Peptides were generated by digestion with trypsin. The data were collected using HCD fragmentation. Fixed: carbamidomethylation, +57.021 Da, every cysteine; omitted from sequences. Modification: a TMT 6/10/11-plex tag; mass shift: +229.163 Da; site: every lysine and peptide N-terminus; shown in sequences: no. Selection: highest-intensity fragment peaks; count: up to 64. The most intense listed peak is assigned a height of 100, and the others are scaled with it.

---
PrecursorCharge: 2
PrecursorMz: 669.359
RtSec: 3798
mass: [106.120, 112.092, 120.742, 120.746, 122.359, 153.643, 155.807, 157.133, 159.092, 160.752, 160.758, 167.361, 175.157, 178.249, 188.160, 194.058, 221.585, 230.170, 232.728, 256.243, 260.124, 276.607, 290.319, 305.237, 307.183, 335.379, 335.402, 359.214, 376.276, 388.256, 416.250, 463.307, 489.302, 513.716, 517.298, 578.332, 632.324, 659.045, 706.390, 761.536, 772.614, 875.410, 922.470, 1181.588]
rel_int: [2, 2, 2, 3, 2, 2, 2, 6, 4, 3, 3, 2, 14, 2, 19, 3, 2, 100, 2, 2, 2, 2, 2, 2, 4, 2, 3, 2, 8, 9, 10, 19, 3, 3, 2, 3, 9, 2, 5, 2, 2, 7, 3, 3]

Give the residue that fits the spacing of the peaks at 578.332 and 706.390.
The gap amounts to 128.058; the matching residue is glutamine (Q) at residue mass 128.059.

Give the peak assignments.
159.092 is immonium W, 230.170 is whole tag, 376.276 is y1, 388.256 is a1, 416.250 is b1, 463.307 is y2, 489.302 is a2, 517.298 is b2, 578.332 is y3, 632.324 is b3, 706.390 is y4, 875.410 is b5, 922.470 is y6

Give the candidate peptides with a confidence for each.
WTDQDSK (prob. 0.99)

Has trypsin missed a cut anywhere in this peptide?
None were missed.

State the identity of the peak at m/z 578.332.
The signal at m/z 578.332 is annotated y3: the last 3 residues (DSK), charge 1+.

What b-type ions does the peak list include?
b1, b2, b3 and b5.

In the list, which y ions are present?
y1, y2, y3, y4 and y6.